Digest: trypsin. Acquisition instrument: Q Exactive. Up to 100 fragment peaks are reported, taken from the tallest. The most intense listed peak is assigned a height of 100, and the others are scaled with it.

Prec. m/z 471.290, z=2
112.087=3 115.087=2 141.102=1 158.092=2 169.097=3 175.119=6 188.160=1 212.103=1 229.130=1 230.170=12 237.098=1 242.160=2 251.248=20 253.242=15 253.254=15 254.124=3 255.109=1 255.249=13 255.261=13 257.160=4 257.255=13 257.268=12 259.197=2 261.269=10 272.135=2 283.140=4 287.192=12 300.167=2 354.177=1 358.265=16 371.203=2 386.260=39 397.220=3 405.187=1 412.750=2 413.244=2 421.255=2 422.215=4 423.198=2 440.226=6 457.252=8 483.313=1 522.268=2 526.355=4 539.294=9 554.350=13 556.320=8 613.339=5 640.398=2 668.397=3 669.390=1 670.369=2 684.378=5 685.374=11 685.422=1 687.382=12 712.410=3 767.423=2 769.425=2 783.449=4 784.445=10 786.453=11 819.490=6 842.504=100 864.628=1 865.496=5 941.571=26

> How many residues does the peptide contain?
Peptide length = 7 residues.

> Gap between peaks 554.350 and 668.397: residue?
Gap 114.047: asparagine (N), residue mass 114.043.

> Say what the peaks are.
{"556.320": "y5", "287.192": "b1 +(tmt)-G", "386.260": "b2 +V", "483.313": "b3 +P", "554.350": "b4 +A", "668.397": "b5 +N", "412.750": "b6^2 +R", "257.160": "y2-17", "371.203": "y3-17", "539.294": "y5-17", "259.197": "a1", "358.265": "a2", "526.355": "a4", "640.398": "a5", "941.571": "prec", "283.140": "int PAN", "112.087": "R-17 immonium", "230.170": "whole tag"}

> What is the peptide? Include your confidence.
(tmt)-GVPANRV [confident]

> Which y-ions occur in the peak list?
y5.

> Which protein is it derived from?
Uncharacterized protein (KIW84_064889, A0A9D4WDY2, Pisum sativum), residues 171 to 177.

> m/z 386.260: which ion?
m/z 386.260: b2, the first 2 residues (GV), charge 1+.